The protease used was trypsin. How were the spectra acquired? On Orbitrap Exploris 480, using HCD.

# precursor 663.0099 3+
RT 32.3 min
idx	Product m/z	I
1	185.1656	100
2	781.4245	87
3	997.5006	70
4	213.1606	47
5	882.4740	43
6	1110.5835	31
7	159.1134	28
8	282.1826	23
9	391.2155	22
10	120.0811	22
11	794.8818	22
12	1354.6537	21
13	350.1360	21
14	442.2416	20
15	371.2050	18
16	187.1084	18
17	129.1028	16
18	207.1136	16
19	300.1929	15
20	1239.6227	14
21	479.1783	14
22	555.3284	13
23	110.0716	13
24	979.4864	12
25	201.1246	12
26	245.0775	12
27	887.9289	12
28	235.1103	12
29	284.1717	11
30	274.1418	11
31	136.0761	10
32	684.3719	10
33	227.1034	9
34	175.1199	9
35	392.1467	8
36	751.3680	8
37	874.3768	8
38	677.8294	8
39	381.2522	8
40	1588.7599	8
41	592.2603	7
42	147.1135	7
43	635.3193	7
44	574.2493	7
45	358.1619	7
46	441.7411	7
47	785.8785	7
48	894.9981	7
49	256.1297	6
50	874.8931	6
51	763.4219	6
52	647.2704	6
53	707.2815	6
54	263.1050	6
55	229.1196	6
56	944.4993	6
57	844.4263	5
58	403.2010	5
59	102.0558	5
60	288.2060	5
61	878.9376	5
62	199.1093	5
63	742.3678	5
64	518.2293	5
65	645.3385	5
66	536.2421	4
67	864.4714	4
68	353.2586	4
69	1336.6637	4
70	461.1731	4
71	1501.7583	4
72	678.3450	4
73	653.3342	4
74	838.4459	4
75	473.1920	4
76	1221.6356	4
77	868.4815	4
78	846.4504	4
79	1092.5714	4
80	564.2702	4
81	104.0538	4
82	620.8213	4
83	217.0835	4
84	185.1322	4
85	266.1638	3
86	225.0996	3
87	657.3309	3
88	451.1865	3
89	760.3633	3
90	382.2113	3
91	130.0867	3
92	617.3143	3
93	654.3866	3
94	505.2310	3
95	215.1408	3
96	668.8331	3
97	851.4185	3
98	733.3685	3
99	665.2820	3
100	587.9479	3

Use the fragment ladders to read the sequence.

From precursor m/z 663.0099 and charge 3+, the neutral mass comes to 1986.008 Da.

y ions, from the C-terminus, starting at water plus a proton (19.018):
y1 147.1135: +128.0957 = K
y2 284.1717: +137.0582 = H
y3 371.2050: +87.0333 = S
y4 442.2416: +71.0366 = A
y5 555.3284: +113.0868 = L/I
y6 684.3719: +129.0435 = E
y7 781.4245: +97.0526 = P
y8 882.4740: +101.0495 = T
y9 997.5006: +115.0266 = D
y10 1110.5835: +113.0829 = L/I
y11 1239.6227: +129.0392 = E
y12 1354.6537: +115.0310 = D
y14 1588.7599: +234.1062 = a gap, perhaps A + Y, or F + S, or H + P
Subtract the last y ion from the whole peptide (MH+): 398.26 = an unresolved gap

For the b series, read from the N-terminus and start from a proton (1.007):
b2 213.1606: +212.1533 = a gap, perhaps L/I + V
b3 300.1929: +87.0323 = S

The complement of y 1588.7599 lies 99.07 from b 300.1929: V

Reading, N- to C-terminus: <gap 212.1533>SV<gap 234.1062>DELDTPELASHK (unresolved stretches are given as masses). Each L may be isoleucine.

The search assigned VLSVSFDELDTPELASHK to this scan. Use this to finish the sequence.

The gap of 212.1533 is VL, calculated 212.152.
The gap of 234.1062 is SF, calculated 234.100.
The whole peptide comes to 1985.995 Da, against 1986.008 measured.

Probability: 99%
Fragment assignments:
  102.0558 imm. E
  110.0716 imm. H
  120.0811 imm. F
  129.1028 y1-H2O
  130.0867 y1-NH3
  147.1135 y1
  159.1134 internal SV-CO
  185.1656 a2
  187.1084 internal SV
  199.1093 internal TP
  201.1246 internal LS
  207.1136 internal SF-CO
  213.1606 b2
  217.0835 internal DT
  225.0996 internal SH
  227.1034 internal PE
  229.1196 internal LD
  235.1103 internal SF
  245.0775 internal DE
  256.1297 internal SVS-H2O
  263.1050 internal FD
  266.1638 y2-H2O
  274.1418 internal SVS
  282.1826 b3-H2O
  284.1717 y2
  300.1929 b3
  350.1360 internal SFD
  358.1619 internal DEL
  371.2050 y3
  381.2522 b4-H2O
  382.2113 y7-H2O^2
  391.2155 y7^2
  392.1467 internal FDE
  441.7411 y8^2
  442.2416 y4
  473.1920 internal DELD
  479.1783 internal SFDE
  505.2310 internal FDEL
  555.3284 y5
  635.3193 internal PELASH
  657.3309 parent-NH3^3
  668.8331 y12-H2O^2
  677.8294 y12^2
  684.3719 y6
  742.3678 y13-H2O^2
  751.3680 y13^2
  763.4219 y7-H2O
  781.4245 y7
  785.8785 y14-H2O^2
  794.8818 y14^2
  844.4263 y15^2
  864.4714 y8-H2O
  878.9376 y16-H2O^2
  882.4740 y8
  887.9289 y16^2
  979.4864 y9-H2O
  997.5006 y9
  1092.5714 y10-H2O
  1110.5835 y10
  1239.6227 y11
  1354.6537 y12
  1588.7599 y14